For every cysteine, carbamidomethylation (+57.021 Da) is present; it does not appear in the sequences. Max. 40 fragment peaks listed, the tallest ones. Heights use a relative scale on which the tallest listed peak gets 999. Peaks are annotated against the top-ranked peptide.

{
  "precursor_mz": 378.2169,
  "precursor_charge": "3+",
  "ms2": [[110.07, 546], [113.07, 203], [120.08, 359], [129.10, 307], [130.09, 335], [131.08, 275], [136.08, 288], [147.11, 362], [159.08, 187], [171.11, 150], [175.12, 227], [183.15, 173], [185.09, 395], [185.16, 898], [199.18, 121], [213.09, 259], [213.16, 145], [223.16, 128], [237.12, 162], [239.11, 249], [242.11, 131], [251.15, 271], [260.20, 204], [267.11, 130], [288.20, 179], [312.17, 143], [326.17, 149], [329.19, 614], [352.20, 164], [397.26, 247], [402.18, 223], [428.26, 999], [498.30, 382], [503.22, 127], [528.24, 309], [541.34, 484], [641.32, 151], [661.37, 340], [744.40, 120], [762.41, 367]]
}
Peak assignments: 147.11 [y1+ +K]; 260.20 [y2+ +I]; 397.26 [y3+ +H]; 498.30 [y4+ +T]; 661.37 [y5+ +Y]; 762.41 [y6+ +T]; 213.16 [b2+ +VL]; 129.10 [y1-H2O+]; 130.09 [y1-NH3+]; 744.40 [y6-H2O+]; 185.16 [a2+]; 352.20 [internal-THI]; 402.18 [internal-YTH]; 503.22 [internal-TYTH]; 110.07 [imm H]; 136.08 [imm Y]
Leading candidate: VLGTTYTHIK, probability 0.99
Mods: none
Calculated mass: 1131.6288 Da
Mass error: +0.1 ppm
Neutral mass: 1131.629 Da
Order not shown by the fragments: V1-L2, G3-T4

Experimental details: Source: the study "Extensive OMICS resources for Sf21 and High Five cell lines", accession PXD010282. Organisms in this study: Spodoptera frugiperda and Trichoplusia ni. Recorded for this sample: strain: Sf21; material: cells; extract: tryptic peptides, high pH reversed-phase prefractionated; method: MaxQuant Andromeda peak list, HCD FTMS. The protease here was trypsin. The peak lists were processed by MaxQuant, which moves fragments of known charge to their 1+ m/z.